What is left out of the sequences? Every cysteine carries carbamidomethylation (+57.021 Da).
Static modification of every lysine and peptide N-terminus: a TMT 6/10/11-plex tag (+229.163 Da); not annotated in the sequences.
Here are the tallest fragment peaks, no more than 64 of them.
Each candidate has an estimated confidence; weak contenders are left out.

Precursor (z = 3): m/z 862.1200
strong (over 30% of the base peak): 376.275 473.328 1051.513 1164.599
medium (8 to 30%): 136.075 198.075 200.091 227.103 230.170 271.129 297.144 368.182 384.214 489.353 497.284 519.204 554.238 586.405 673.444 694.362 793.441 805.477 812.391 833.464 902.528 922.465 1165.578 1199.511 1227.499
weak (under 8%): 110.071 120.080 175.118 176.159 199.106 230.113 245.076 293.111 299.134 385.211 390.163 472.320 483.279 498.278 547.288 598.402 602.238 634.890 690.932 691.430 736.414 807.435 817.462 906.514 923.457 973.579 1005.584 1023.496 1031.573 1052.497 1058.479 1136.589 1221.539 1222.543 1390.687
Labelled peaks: 376.275 [y1], 473.328 [y2], 586.405 [y3], 673.444 [y4], 1031.573 [y7], 547.288 [b3], 694.362 [b4], 807.435 [b5], 922.465 [b6], 1051.513 [b7], 1164.599 [b8], 1390.687 [b10], 199.106 [int PE-CO], 227.103 [int PE], 230.113 [int TQ], 245.076 [int DE], 293.111 [int EY], 390.163 [int PEY], 519.204 [int PEYE], 120.080 [imm(F)], 136.075 [imm(Y)], 230.170 [tag ion]
Top candidate: ESTFLDELPEYETQSLPK, probability 99%
PTMs: only the fixed ones
Formula: C111[13C]8H184N22[15N]2O39
Precursor mass error: +0.8 ppm
Backbone bonds with an ion: 12 of 17
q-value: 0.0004
Source protein: Microtubule associated protein 1A (MAP1A, A0A8V0X6D0)
Neutral mass: 2583.338 Da

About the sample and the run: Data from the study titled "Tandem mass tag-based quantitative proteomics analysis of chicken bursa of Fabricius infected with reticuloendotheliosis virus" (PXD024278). Taxonomy: Gallus gallus. Sample conditions: strain: specific-pathogen-free chicken; material: bursa of Fabricius; fraction: 5. Enzyme: trypsin. Spectra from Q Exactive Plus, fragmentation method HCD.